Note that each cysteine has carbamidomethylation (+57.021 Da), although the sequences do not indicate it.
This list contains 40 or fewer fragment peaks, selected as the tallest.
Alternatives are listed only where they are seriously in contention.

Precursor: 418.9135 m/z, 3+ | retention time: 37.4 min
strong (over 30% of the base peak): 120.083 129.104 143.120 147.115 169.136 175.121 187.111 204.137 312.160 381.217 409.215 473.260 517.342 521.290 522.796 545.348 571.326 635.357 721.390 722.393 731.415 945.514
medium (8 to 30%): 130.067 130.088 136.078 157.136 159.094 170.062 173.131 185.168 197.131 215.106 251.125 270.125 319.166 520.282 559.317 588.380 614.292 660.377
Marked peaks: 175.12 y1 +R; 660.38 y5; 731.42 y6 +A; 945.51 y8 +DV; 473.26 y8^2+; 522.80 y9^2+ +V; 571.33 y10^2+ +P; 381.22 y10^3+
Top candidate: IPVDVAEEVKR - confident, 99%
Mods: none | Elemental formula: C55H95N15O18 | Precursor mass error: +16.5 ppm | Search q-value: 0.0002 | From protein: N5-carboxyaminoimidazole ribonucleotide synthase (purK, A0A7Z8G6Q4) | Taxon: Carnobacterium divergens | Observed mass: 1253.719 Da

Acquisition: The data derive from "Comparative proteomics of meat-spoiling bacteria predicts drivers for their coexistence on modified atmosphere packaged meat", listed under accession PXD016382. Sample conditions: material: bacterial cells; medium: meat simulation medium; time: exponential growth phase. The proteins underwent trypsin digestion. Precursors were fragmented using HCD; instrument: Q Exactive HF-X.